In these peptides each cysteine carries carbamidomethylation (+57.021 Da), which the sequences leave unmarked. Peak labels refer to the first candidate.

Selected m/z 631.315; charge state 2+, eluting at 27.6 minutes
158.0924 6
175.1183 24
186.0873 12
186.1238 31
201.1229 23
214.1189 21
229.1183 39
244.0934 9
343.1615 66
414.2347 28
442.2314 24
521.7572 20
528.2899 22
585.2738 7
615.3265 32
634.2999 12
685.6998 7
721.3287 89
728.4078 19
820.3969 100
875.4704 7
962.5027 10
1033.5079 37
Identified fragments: 175.12: y1 +R, 634.30: y6, 721.33: y7 +S, 820.40: y8 +V, 1033.51: y10 +NV, 229.12: b2 +VE, 343.16: b3 +N, 442.23: b4 +V, 158.09: y1-17, 201.12: a2, 414.23: a4, 186.12: int(NV-28), 214.12: int(NV), 244.09: int(EN)
Assignment: VENVVSSSGPMR
Certainty: 99%
Next best: none
Mods: none
Formula: C51H88N16O19S
Intensity explained: 79%
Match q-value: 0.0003
Observed mass: 1260.615 Da
Order not fixed by the main ion series: V1-E2, S7-M11

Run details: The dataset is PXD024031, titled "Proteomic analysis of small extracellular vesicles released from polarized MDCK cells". The material is from Canis lupus familiaris. Conditions of this sample: strain: MDCK; material: small extracellular vesicles (100,000 g pellet) from conditioned medium; medium: culture medium without fetal bovine serum. Digest: trypsin. The measurements were made on Q Exactive.